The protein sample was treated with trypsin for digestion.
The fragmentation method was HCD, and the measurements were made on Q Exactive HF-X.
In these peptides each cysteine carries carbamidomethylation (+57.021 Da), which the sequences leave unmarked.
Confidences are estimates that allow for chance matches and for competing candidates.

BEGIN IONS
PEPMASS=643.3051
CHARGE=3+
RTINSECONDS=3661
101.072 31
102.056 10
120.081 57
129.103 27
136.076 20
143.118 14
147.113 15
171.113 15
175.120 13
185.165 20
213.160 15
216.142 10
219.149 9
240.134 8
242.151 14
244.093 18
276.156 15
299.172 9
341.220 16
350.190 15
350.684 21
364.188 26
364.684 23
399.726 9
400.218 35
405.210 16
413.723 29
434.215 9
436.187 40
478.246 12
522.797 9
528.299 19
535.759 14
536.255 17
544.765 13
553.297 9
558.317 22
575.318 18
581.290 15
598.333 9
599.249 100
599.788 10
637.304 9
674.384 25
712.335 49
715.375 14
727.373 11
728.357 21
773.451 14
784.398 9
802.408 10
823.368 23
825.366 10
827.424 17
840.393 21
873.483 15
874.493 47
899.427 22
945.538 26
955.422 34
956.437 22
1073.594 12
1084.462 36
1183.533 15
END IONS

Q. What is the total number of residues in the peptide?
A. Peptide length = 15 residues.

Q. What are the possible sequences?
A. QKGHFFVEDQIYCEK (prob. 0.99)

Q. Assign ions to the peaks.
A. y4 599.249, imm. F 120.081, y5 712.335, y3 436.187, y8 1084.462, y7 955.422, a1 101.072, b7-H2O++ 413.723, y1-H2O 129.103, b6-H2O++ 364.188, b6-NH3++ 364.684, y6-NH3 823.368, y6 840.393, b6-NH3 728.357, imm. Y 136.076, int. DQ 244.093, b7-NH3 827.424, b9-NH3++ 536.255, y1 147.113, b5-NH3 581.290, y2 276.156, y9 1183.533, int. QI 242.151, b9-H2O++ 535.759, b9++ 544.765, b8-H2O++ 478.246, b6-H2O 727.373, imm. E 102.056, b10-H2O++ 599.788, b4-NH3 434.215, p-H2O+++ 637.304, b2-NH3 240.134
Probable co-eluting peptide: VLQATVVAVGSGGK (2+, m/z 643.38): b2 213.160, b3 341.220, y5 405.210, y7 575.318, y8 674.384, y9 773.451, y11 945.538, y12 1073.594